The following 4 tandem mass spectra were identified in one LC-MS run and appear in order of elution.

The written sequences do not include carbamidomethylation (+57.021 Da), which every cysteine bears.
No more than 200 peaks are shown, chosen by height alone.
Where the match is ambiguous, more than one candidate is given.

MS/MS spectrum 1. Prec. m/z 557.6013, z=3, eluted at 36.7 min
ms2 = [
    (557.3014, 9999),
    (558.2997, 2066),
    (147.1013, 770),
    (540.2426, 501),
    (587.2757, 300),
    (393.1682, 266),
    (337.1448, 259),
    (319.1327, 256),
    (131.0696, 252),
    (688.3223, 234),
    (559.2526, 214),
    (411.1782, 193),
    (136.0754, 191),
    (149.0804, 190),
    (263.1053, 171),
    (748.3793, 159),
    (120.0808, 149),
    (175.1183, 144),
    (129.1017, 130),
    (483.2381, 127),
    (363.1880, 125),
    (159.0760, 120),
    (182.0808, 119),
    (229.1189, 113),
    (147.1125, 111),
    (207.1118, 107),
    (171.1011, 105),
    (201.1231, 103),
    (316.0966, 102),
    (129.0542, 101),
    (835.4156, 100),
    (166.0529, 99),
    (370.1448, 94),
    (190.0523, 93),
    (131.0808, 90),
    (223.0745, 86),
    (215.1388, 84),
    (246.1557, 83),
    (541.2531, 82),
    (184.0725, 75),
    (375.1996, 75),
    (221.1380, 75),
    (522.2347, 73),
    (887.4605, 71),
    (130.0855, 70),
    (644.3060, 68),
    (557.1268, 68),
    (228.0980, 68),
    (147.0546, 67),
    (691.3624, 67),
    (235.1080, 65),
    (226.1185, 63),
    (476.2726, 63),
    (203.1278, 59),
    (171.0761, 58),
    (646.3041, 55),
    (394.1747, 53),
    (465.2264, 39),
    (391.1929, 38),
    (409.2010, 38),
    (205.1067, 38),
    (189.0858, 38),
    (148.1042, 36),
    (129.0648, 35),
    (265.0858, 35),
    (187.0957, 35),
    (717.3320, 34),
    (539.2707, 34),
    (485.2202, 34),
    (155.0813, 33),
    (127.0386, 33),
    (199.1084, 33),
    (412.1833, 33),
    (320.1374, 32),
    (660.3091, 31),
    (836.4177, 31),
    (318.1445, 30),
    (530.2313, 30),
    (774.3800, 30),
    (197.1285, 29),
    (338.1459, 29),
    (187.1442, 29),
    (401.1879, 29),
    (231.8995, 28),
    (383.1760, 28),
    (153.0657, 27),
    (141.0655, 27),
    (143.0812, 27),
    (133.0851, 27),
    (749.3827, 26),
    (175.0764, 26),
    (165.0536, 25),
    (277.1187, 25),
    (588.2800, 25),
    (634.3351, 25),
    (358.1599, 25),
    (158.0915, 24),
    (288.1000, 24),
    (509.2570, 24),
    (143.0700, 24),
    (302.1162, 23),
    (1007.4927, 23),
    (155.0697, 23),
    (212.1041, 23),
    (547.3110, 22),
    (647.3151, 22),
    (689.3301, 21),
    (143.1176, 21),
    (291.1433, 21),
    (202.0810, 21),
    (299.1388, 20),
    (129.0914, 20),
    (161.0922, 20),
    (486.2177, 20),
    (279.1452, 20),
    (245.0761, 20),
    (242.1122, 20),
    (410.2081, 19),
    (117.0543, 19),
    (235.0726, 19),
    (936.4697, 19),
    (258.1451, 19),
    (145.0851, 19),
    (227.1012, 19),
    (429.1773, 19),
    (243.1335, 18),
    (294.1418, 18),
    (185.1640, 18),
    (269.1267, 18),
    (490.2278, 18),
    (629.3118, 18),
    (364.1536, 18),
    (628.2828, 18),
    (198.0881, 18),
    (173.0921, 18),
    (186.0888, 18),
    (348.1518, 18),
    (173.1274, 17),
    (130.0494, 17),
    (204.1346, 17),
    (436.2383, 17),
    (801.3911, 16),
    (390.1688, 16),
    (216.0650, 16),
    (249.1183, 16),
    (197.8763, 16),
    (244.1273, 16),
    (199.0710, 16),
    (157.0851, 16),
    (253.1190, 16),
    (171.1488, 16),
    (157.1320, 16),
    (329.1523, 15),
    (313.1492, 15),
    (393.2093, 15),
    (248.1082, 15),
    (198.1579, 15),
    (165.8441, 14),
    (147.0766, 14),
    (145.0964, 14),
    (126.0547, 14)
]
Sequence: GTSFEAAATSGGSAISEK
Confidence in the match: 0.90
Molecular formula: C69H111N19O29
Mass error: +1.5 ppm
Explained intensity: 7%
Peaks accounted for:
- y1 +K, 147.1125
- y3 +SE, 363.1880
- y4 +I, 476.2726
- y5 +A, 547.3110
- y6 +S, 634.3351
- y7 +G, 691.3624
- y8 +G, 748.3793
- y9 +S, 835.4156
- y10 +T, 936.4697
- y11 +A, 1007.4927
- b2 +GT, 159.0760
- y1-18, 129.1017
- y1-17, 130.0855
- y2-18, 258.1451
- y3-18^2, 173.0921
- y9-18^2, 409.2010
- b2-18, 141.0655
- b3-18, 228.0980
- b8-18, 717.3320
- a2, 131.0808
- immonium F, 120.0808
- y8 13C, 749.3827
- y9 13C, 836.4177

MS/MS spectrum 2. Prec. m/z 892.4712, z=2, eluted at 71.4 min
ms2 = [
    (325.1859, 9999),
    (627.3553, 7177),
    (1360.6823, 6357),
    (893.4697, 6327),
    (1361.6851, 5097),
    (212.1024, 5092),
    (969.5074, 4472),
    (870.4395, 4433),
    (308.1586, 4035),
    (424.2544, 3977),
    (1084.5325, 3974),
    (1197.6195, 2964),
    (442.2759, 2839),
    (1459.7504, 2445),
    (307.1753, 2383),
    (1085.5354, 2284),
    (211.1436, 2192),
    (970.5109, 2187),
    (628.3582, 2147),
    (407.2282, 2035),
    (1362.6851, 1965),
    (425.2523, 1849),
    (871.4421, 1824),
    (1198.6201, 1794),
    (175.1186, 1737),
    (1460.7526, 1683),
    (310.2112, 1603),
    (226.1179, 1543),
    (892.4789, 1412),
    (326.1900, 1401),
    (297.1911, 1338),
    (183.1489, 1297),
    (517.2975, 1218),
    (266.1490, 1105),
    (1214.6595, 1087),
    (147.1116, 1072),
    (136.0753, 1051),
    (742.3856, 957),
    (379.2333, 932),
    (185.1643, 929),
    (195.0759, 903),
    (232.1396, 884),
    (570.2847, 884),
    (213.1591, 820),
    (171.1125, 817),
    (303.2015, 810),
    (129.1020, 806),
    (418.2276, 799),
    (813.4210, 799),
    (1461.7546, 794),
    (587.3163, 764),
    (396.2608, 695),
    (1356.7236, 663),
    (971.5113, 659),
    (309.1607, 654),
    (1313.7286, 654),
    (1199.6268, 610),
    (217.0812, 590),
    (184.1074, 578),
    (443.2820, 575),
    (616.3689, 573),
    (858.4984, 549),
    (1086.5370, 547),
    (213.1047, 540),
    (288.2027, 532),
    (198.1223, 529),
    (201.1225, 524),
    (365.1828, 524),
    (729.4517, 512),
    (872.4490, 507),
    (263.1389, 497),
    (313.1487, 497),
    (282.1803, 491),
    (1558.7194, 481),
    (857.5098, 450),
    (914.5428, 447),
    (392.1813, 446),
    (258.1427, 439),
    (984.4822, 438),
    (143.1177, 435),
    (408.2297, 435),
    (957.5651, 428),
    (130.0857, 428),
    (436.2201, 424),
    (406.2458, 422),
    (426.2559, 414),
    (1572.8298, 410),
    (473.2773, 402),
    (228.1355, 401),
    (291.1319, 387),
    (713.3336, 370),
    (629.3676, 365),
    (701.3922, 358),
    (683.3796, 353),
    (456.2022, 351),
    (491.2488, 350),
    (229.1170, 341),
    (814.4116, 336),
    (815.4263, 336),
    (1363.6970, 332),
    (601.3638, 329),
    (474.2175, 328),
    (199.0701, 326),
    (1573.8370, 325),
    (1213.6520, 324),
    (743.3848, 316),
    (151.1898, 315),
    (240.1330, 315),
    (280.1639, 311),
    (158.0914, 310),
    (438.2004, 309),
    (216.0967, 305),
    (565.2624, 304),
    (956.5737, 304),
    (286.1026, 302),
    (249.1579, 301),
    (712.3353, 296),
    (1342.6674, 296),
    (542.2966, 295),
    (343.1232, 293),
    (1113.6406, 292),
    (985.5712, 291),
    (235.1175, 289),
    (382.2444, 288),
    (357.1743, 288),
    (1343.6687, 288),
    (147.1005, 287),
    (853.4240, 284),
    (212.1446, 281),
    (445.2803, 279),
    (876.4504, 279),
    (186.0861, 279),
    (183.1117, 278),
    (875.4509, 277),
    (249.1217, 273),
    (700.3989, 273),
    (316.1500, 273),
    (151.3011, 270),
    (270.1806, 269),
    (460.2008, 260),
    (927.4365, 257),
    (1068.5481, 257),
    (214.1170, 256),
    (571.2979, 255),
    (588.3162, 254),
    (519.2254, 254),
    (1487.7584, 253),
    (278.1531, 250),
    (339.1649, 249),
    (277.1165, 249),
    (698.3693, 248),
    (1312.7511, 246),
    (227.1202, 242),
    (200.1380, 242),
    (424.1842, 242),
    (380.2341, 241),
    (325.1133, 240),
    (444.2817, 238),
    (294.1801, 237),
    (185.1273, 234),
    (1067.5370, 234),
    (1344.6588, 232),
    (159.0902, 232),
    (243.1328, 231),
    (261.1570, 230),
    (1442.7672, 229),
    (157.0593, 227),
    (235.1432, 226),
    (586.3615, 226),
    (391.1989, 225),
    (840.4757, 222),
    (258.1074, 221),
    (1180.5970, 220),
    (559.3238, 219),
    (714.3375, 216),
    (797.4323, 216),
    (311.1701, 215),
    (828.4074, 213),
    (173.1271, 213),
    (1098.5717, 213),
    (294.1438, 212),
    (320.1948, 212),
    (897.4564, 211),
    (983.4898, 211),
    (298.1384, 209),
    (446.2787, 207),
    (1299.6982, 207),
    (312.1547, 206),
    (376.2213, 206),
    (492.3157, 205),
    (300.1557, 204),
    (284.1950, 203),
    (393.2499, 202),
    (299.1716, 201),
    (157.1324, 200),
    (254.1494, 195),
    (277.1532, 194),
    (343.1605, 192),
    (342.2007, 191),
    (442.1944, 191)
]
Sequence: NPLVYLDVGADGQPLGR
Confidence in the match: 0.99
Molecular formula: C79H126N22O25
Mass error: +0.8 ppm
Explained intensity: 72%
Peaks accounted for:
- y1 +R, 175.1186
- y2 +G, 232.1396
- y4 +PL, 442.2759
- y6 +GQ, 627.3553
- y7 +D, 742.3856
- y8 +A, 813.4210
- y9 +G, 870.4395
- y10 +V, 969.5074
- y11 +D, 1084.5325
- y12 +L, 1197.6195
- y13 +Y, 1360.6823
- y14 +V, 1459.7504
- y15 +L, 1572.8298
- b2 +NP, 212.1024
- b3 +L, 325.1859
- b4 +V, 424.2544
- b5 +Y, 587.3163
- b6 +L, 700.3989
- b7 +D, 815.4263
- b13, 1342.6674
- y1-17, 158.0914
- y4-17, 425.2523
- y12-17, 1180.5970
- b2-17, 195.0759
- b3-18, 307.1753
- b3-17, 308.1586
- b4-18, 406.2458
- b4-17, 407.2282
- b5-17, 570.2847
- b6-17, 683.3796
- a2, 184.1074
- a3, 297.1911
- a4, 396.2608
- a5, 559.3238
- int(LG-28), 143.1177
- int(LG), 171.1125
- int(PL-28), 183.1489
- int(LV-28), 185.1643
- int(GQ), 186.0861
- int(QP-28), 198.1223
- int(LD-28), 201.1225
- int(PL), 211.1436
- int(LV), 213.1591
- int(QP), 226.1179
- int(VGA), 228.1355
- int(LD), 229.1170
- int(VY-28), 235.1432
- int(YL-28), 249.1579
- int(VY), 263.1389
- int(YL), 277.1532
- int(PLV), 310.2112
- int(DVGA), 343.1605
- int(LVY), 376.2213
- int(YLD), 392.1813
- int(PLVY), 473.2773
- int(VYLD), 491.2488
- int(PLVYL), 586.3615
- immonium Y, 136.0753
- int(PL) 13C, 212.1446
- b2 13C, 213.1047
- int(QP) 13C, 227.1202
- b3-17 13C, 309.1607
- b3 13C, 326.1900
- b4-17 13C, 408.2297
- y4-17 13C, 426.2559
- y4 13C, 443.2820
- y4 13C2, 444.2817
- b5 13C, 588.3162
- y6 13C, 628.3582
- y6 13C2, 629.3676
- y7 13C, 743.3848
- y9 13C, 871.4421
- y9 13C2, 872.4490
- y10 13C, 970.5109
- y10 13C2, 971.5113
- y11 13C, 1085.5354
- y11 13C2, 1086.5370
- y12 13C, 1198.6201
- y12 13C2, 1199.6268
- b13 13C, 1343.6687
- y13 13C, 1361.6851
- y13 13C2, 1362.6851
- y13 13C3, 1363.6970
- y14 13C, 1460.7526
- y14 13C2, 1461.7546
- y15 13C, 1573.8370

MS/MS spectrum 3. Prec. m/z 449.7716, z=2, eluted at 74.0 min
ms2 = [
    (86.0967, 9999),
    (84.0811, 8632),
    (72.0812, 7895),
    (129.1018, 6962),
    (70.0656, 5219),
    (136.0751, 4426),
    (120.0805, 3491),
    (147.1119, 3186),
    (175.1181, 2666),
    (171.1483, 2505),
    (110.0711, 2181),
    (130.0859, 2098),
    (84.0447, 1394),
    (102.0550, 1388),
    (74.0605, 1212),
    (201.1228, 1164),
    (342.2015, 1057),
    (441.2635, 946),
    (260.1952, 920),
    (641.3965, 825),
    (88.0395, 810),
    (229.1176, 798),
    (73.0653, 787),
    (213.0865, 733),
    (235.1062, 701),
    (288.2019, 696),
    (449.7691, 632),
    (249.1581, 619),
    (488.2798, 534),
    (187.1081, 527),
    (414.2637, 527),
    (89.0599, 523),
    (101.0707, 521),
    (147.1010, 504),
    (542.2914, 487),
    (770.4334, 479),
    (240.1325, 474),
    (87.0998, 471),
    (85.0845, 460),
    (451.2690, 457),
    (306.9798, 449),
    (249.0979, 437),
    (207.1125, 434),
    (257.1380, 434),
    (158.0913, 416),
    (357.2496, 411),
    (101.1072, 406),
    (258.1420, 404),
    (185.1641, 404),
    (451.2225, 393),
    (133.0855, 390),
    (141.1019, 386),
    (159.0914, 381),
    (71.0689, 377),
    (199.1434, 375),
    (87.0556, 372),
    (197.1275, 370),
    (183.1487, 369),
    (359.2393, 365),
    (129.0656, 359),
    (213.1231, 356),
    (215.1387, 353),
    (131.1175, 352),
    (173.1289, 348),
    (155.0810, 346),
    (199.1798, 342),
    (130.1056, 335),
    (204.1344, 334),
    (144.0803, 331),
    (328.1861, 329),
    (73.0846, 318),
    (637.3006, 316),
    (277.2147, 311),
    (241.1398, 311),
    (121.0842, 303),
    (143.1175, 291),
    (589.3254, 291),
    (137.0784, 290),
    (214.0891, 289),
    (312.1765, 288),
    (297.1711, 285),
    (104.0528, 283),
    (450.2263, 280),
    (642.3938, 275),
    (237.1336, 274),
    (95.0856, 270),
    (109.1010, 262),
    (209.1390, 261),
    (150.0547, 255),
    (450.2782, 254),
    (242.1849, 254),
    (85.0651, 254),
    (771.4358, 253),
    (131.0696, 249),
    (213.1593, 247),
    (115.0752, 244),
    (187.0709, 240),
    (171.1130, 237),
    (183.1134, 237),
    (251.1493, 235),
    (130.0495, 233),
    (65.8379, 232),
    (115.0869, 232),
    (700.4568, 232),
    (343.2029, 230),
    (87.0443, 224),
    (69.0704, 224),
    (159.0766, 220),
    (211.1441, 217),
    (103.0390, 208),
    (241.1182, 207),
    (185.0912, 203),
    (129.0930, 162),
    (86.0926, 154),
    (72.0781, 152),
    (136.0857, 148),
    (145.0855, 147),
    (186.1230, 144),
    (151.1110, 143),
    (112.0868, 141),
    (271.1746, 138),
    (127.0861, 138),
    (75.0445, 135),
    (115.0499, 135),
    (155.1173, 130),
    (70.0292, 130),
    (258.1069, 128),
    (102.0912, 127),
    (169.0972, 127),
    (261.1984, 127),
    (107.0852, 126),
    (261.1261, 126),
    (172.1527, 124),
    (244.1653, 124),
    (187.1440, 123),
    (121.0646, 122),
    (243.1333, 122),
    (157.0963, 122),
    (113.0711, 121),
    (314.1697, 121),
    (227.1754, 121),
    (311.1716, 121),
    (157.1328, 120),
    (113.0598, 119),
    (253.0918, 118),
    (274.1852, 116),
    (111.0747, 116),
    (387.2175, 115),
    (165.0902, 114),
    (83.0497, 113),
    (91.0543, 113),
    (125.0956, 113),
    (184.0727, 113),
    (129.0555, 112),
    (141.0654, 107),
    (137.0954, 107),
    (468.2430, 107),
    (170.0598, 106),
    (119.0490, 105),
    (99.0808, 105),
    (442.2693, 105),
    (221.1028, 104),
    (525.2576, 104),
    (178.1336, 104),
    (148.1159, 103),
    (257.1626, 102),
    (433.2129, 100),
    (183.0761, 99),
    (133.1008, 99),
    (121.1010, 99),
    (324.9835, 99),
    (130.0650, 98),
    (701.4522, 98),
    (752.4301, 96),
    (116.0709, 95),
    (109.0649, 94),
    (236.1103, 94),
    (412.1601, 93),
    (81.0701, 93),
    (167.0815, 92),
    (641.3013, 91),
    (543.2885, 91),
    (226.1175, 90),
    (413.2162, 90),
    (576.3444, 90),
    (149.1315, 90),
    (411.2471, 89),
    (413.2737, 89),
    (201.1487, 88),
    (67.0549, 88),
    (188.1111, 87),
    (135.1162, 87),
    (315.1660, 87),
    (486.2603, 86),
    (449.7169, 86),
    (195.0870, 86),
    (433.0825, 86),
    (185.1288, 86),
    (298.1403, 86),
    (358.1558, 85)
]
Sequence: KEGGLGPLK
Confidence in the match: 0.99
Molecular formula: C40H71N11O12
Mass error: +0.3 ppm
Explained intensity: 43%
Peaks accounted for:
- y1 +K, 147.1119
- y2 +L, 260.1952
- y3 +P, 357.2496
- y4 +G, 414.2637
- y7 +GGL, 641.3965
- y8 +E, 770.4334
- b3 +KEG, 315.1660
- b5^2 +GL, 243.1333
- b6 +G, 542.2914
- b8 +PL, 752.4301
- y1-18, 129.1018
- y1-17, 130.0859
- y2-18, 242.1849
- b2-18, 240.1325
- b2-17, 241.1182
- b3-17, 298.1403
- b5-17, 468.2430
- b6-17, 525.2576
- b7-18^2, 311.1716
- a1, 101.1072
- prec-17^2, 441.2635
- prec^2, 449.7691
- immonium P, 70.0656
- immonium E-18, 84.0447
- immonium K-17, 84.0811
- immonium L/I, 86.0967
- immonium E, 102.0550
- immonium P 13C, 71.0689
- immonium K-17 13C, 85.0845
- immonium L/I 13C, 87.0998
- y1 13C, 148.1159
- y2 13C, 261.1984
- y7 13C, 642.3938
- y8 13C, 771.4358

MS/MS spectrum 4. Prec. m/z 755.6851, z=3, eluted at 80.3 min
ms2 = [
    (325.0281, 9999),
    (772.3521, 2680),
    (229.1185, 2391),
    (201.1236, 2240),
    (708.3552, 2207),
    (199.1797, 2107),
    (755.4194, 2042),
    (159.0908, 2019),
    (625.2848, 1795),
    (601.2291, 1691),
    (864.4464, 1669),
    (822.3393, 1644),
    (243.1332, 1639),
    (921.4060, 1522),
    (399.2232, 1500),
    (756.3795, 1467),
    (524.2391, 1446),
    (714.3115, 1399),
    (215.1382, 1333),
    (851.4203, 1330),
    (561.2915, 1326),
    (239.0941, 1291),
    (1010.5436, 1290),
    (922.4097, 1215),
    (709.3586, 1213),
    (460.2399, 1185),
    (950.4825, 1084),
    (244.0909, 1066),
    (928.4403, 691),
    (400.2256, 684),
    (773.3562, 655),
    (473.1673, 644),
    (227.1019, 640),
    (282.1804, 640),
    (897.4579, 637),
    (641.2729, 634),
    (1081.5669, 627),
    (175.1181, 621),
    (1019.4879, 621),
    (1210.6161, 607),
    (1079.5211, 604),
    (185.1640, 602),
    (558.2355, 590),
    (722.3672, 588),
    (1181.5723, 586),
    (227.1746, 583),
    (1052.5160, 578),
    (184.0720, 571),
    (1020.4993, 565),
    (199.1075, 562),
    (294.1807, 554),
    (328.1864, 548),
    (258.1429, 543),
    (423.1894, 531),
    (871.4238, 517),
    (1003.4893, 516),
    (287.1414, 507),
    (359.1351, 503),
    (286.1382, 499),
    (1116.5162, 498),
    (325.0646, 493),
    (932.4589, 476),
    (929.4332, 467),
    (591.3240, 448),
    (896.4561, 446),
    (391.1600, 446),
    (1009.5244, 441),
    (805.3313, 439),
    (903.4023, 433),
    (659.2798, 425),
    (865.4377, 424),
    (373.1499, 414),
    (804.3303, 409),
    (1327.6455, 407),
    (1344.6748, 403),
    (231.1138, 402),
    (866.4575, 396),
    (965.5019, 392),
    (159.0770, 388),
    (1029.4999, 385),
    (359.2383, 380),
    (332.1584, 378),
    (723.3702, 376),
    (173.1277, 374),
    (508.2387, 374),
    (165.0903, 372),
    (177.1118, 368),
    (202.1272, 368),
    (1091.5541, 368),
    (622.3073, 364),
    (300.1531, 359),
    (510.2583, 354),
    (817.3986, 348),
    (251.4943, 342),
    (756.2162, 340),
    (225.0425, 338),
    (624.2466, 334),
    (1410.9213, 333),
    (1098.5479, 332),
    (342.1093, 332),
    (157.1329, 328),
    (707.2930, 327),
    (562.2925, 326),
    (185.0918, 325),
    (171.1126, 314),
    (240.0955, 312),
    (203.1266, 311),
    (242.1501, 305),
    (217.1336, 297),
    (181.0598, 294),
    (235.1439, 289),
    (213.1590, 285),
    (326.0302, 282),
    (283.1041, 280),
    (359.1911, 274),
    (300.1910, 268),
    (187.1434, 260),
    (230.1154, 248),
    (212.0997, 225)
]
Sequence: WGDAGATYVVESTGVFTTM(ox)EK
Confidence in the match: 0.99
Molecular formula: C100H149N23O35S
Mass error: +1.2 ppm
Explained intensity: 33%
Peaks accounted for:
- y3 +M(ox)EK, 423.1894
- y3^2, 212.0997
- y4 +T, 524.2391
- y5 +T, 625.2848
- y6 +F, 772.3521
- y7 +V, 871.4238
- y8 +G, 928.4403
- y9 +T, 1029.4999
- y10 +S, 1116.5162
- y13^2 +VVE, 722.3672
- b3 +WGD, 359.1351
- b6 +AGA, 558.2355
- b7 +T, 659.2798
- b8 +Y, 822.3393
- b9 +V, 921.4060
- y2-18, 258.1429
- y3-64, 359.1911
- y4-64, 460.2399
- y5-64, 561.2915
- y6-64, 708.3552
- y8-64, 864.4464
- y11-64, 1181.5723
- b7-18, 641.2729
- b8-18, 804.3303
- b9-18, 903.4023
- int(GAT), 230.1154
- int(GDA), 244.0909
- int(VVE), 328.1864
- immonium W, 159.0908
- y5-64 13C, 562.2925
- y6-64 13C, 709.3586
- y6 13C, 773.3562
- b9 13C, 922.4097

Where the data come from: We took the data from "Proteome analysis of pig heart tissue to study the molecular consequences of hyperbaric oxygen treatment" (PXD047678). The sample is from Sus scrofa domesticus. The study asks whether oxygen availability controls OXPHOS enzyme assembly and activity in subsarcolemmal and interfibrillar cardiac mitochondria. Piglets were ventilated under normobaric (control) or hyperbaric hyperoxic (HBO) conditions for 240 min. This dataset is a full tissue proteome of heart tissue, split into a Triton-insoluble myofilament pellet and a soluble supernatant, used to check for general tissue remodeling. Sample conditions: material: heart tissue (left ventricle); treatment: control (normobaric ventilation); extract: Triton X-100 insoluble pellet (myofilaments). Digested with trypsin. Setup: Q Exactive, HCD.